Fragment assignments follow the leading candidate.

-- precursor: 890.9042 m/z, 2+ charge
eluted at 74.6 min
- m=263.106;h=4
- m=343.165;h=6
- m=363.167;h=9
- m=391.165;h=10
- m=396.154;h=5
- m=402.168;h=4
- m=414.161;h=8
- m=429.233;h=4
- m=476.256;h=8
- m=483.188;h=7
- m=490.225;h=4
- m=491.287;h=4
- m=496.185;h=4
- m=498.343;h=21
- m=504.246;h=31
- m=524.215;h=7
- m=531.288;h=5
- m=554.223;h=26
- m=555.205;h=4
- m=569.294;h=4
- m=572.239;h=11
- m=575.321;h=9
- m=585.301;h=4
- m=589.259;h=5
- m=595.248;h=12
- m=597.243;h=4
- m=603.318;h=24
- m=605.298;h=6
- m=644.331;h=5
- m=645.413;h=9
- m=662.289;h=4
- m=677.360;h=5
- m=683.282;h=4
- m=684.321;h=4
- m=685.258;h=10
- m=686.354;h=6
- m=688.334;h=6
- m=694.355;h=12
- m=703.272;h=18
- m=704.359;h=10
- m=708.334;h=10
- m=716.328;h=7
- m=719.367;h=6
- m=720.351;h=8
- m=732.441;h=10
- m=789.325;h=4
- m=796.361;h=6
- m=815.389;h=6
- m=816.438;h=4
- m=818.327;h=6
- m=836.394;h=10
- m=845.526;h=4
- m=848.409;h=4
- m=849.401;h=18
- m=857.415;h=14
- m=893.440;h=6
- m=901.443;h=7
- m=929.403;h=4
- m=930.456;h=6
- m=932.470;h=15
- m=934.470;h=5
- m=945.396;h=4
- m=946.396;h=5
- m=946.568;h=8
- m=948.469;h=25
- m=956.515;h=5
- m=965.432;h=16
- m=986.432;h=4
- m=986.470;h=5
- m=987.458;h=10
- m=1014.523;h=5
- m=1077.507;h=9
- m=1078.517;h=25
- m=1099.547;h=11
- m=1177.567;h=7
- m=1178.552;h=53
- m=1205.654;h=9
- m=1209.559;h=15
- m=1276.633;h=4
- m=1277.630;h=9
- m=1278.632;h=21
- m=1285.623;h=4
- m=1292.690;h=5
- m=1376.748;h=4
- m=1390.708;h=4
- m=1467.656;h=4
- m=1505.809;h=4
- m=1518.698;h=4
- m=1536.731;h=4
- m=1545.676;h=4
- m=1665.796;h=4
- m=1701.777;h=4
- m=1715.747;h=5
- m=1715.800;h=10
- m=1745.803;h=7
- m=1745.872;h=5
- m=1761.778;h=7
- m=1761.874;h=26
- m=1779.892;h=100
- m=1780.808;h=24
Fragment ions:
531.288,y4
694.355,y5
857.415,y6
986.470,y7
1099.547,y8
1285.623,y9
496.185,b4
1780.808,precursor
Best hit: YANM[Oxidation]WLEYYNLER (fairly high, 90%)
Modifications: oxidation on M4
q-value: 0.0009
Source protein: Spliceosome associated factor 3, U4/U6 recycling protein (SART3, Q15020)
Residues: 507-519
Taxon: Homo sapiens
Order not fixed by the main ion series: Y1-M4, N10-R13

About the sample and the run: The analysed material came from Homo sapiens. Sample conditions: material: cerebral cortex; clinical group: chronic traumatic encephalopathy; extract: sarkosyl-insoluble fraction. Protein digestion was performed with trypsin. The measurements were made on timsTOF Pro.